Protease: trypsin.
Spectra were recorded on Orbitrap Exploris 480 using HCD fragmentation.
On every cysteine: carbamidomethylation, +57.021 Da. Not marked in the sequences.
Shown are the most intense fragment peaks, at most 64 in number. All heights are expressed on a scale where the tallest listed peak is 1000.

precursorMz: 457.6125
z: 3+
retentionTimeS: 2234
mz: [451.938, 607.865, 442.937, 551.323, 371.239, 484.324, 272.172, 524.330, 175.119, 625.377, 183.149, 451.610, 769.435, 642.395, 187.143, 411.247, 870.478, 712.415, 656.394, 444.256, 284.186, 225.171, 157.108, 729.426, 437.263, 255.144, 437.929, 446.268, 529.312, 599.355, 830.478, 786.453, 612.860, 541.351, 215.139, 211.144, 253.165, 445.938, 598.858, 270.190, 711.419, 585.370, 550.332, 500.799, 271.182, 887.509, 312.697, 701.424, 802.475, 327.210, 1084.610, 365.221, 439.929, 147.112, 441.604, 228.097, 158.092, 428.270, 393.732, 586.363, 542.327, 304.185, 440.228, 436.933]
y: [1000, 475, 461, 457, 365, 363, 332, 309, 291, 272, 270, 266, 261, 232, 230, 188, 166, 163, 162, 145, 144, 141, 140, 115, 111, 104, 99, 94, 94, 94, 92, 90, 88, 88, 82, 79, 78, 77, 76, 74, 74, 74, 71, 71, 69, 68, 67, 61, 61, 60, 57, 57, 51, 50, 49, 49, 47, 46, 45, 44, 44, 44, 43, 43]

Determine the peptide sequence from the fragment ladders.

Precursor at m/z 457.6125 and 3+, hence neutral mass 1369.816 Da.

y series read C-terminus first; origin at water plus a proton (19.018):
y1 175.119: +156.101 = R
y2 272.172: +97.053 = P
y3 428.270: +156.098 = R
y4 541.351: +113.081 = L/I
y ion 786.453: +245.102 = a gap, perhaps M + N
y ion 887.509: +101.056 = T
Spacing between the final y ion and MH+: 483.31 = a gap, left open

Here is the b series, read from the N-terminus and starting from a proton (1.007):
b2 270.190: +269.183 = a gap, perhaps L/I + R
b3 371.239: +101.049 = T
b4 484.324: +113.085 = L/I
b5 585.370: +101.046 = T
b6 642.395: +57.025 = G
b7 729.426: +87.031 = S
b8 830.478: +101.052 = T

Combined: <gap 269.183>TLTGSTLRPR. These steps give only the mass of each gap. Read L as L or I.

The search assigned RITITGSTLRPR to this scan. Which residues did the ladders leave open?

Gap 269.183 -> RI (269.185)
Peptide mass: 1369.815 Da (calculated).

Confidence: 0.99
Ion assignments:
- y1-H2O, 157.11
- y1-NH3, 158.09
- y1, 175.12
- int. IT-CO, 187.14
- int. IT, 215.14
- b2-NH3, 253.17
- y2-NH3, 255.14
- b2, 270.19
- y4++, 271.18
- y2, 272.17
- b5-H2O++, 284.19
- b6-H2O++, 312.70
- b7++, 365.22
- b3, 371.24
- y7++, 393.73
- y3-NH3, 411.25
- y3, 428.27
- y8++, 444.26
- prec-H2O+++, 451.61
- prec-NH3+++, 451.94
- b4, 484.32
- y9++, 500.80
- y4-NH3, 524.33
- y4, 541.35
- b10++, 550.33
- y10++, 551.32
- b5, 585.37
- b11++, 598.86
- y11-NH3++, 599.36
- y11++, 607.87
- b6, 642.40
- b7-H2O, 711.42
- y6-NH3, 712.42
- b7, 729.43
- y7-NH3, 769.44
- y7, 786.45
- a8, 802.48
- b8, 830.48
- y8-NH3, 870.48
- y8, 887.51
- y10-NH3, 1084.61